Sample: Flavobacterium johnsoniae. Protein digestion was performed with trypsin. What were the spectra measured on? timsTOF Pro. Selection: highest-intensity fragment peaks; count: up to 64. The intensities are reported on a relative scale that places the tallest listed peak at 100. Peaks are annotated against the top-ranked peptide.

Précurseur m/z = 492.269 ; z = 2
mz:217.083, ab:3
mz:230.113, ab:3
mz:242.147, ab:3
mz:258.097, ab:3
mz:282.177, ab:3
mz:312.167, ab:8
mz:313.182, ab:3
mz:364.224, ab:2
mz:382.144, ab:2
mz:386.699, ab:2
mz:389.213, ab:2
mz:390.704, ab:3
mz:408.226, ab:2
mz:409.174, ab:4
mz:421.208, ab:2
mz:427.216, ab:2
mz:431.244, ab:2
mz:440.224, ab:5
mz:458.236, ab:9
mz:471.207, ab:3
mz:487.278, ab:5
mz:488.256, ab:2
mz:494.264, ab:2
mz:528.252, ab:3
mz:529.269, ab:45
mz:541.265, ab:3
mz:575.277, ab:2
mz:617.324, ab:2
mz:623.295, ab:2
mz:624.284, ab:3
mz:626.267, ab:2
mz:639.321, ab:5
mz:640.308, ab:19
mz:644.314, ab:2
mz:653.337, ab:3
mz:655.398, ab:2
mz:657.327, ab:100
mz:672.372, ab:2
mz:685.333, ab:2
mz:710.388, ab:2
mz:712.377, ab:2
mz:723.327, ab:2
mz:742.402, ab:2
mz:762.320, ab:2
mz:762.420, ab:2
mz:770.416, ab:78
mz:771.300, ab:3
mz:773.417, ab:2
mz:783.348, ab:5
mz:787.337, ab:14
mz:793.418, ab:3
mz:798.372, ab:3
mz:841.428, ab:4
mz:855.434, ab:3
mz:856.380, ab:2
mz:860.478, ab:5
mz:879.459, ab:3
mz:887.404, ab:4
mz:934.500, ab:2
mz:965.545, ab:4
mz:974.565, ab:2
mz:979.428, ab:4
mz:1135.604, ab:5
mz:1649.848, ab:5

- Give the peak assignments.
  [(458.24, "y(4)"), (529.27, "y(5)"), (657.33, "y(6)"), (770.42, "y(7)"), (312.17, "y(3)-NH3"), (440.22, "y(4)-H2O"), (639.32, "y(6)-H2O"), (640.31, "y(6)-NH3")]

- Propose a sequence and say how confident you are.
  NVIQAEPGR - 0.99

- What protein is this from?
  Lipoprotein (BKM63_11455, A0A1J7BUH9), residues 71 to 79.

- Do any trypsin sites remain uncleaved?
  It has none.

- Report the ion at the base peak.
  m/z 657.327 = y(6); the last 6 residues (QAEPGR), charge 1+.